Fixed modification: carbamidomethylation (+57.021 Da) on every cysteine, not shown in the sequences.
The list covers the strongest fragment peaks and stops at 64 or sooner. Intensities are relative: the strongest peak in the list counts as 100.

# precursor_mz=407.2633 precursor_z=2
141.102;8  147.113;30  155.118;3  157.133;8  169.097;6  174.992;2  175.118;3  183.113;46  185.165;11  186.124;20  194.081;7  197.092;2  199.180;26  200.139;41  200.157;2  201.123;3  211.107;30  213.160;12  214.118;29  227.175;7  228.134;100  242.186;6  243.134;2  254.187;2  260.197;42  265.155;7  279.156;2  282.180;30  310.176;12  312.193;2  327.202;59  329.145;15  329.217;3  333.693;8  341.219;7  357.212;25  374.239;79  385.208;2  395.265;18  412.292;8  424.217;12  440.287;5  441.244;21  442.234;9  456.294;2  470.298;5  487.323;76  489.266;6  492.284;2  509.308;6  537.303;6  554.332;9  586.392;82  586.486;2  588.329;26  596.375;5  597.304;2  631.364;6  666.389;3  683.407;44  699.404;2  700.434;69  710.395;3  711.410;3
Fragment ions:
mz,ion
147.113,y1
185.165,int(VI-CO)
186.124,int(NV-CO)
200.139,a2
211.107,b2-NH3
213.160,int(VI)
214.118,int(NV)
228.134,b2
242.186,y2-H2O
260.197,y2
310.176,b3-NH3
327.202,b3
341.219,int(INI)
357.212,y3-NH3
374.239,y3
412.292,a4
440.287,b4
441.244,int(NVIN)
470.298,y4-NH3
487.323,y4
537.303,b5-NH3
554.332,b5
586.392,y5
683.407,y6-NH3
700.434,y6
First choice: LNVINIK
Probability correct: 99%
Not ruled out: none in contention
Mods: none | Precursor error: +0.1 ppm | Cleavages seen: 6 of 6 | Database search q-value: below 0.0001 | Neutral mass: 812.512 Da

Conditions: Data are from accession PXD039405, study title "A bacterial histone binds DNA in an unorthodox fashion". Enzyme used for proteolysis: trypsin. Frag. method: HCD.